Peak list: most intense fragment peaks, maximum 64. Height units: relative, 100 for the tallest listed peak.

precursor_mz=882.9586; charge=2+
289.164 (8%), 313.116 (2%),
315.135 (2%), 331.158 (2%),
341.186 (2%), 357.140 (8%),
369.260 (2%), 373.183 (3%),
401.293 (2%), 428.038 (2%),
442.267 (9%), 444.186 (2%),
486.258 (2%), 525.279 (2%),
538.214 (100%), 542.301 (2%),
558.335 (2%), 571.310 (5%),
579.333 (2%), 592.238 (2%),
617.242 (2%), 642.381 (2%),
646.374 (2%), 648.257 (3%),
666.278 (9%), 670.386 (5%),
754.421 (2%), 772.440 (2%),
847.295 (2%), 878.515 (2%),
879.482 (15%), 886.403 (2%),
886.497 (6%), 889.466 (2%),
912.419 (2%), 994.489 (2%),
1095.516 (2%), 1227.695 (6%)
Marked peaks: 538.214 (y5), 666.278 (y6), 994.489 (y9), 1095.516 (y10), 442.267 (b4), 571.310 (b5), 670.386 (b6), 1227.695 (b11), 648.257 (y6-H2O), 642.381 (a6), 357.140 (int. PGSD), 486.258 (int. KEEV)
Best hit: ALKEEVTKSIQPGSDY
Est. probability: 0.90
Competing matches: nothing close
Modifications: none | Theoretical neutral mass: 1763.8941 Da | Error: +4.8 ppm | Matched intensity: 68% | Bond coverage: 6 of 15 | Organism: Camelus dromedarius | Order not fixed by the main ion series: A1-E4, K8-I10, P12-Y16

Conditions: Taxonomy: Camelus dromedarius. Sample conditions: run type: fraction series; material: supraoptic nucleus; setting: winter; extract: aqueous 2,5-dihydroxybenzoic acid extract, C18 HPLC fraction. Enzyme: none (no digestion step). Instrument for these spectra: impact HD.